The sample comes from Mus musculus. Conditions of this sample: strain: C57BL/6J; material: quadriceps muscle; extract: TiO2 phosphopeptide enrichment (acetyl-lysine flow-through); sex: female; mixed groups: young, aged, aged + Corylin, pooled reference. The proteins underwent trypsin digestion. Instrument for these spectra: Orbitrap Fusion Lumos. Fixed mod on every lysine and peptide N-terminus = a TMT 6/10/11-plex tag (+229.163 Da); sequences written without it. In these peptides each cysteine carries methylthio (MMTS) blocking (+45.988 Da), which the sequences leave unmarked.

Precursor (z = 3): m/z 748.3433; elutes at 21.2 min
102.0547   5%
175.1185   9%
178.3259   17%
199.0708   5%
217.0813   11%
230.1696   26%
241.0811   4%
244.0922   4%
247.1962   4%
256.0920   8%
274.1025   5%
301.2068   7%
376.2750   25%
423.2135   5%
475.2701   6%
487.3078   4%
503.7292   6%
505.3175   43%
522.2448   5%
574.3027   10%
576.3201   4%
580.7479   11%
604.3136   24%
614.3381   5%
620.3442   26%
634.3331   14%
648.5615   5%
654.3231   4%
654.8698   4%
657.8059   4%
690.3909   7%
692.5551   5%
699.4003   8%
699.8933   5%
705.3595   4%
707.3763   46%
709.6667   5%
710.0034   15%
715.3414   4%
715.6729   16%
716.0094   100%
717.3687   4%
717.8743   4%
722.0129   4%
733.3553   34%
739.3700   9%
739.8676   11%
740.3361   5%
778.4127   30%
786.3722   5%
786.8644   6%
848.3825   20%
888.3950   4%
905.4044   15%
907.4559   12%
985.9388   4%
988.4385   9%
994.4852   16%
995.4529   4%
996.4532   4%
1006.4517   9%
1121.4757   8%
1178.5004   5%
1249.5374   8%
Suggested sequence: ASSEEDGTN[+0.9840]GASEASDEK (prob. 0.99)
Calculated monoisotopic mass: 2242.0127 Da
Intensity explained: 56%
Cleavages seen: 16 of 17
Residues whose order the peaks leave open: none
Annotation: 707.38 = y4+, 505.32 = y2+, 733.36 = b5+, 778.41 = y5+, 620.34 = y3+, 230.17 = cleaved tag, 376.28 = y1+, 604.31 = b4+, 848.38 = b6+, 994.49 = y7+, 905.40 = b7+, 907.46 = y6+, 217.08 = SE internal, 988.44 = b8-H2O+, 1006.45 = b8+, 1121.48 = b9+, 1249.54 = b11+, 256.09 = DGT-H2O internal, 301.21 = b1+, 475.27 = b3+, 1178.50 = b10+, 274.10 = DGT internal, 102.05 = immonium E, 199.07 = SE-H2O internal, 244.09 = N[+0.9840]GA internal, 487.31 = y2-H2O+, 576.32 = a4+, 715.34 = b5-H2O+, 705.36 = a5+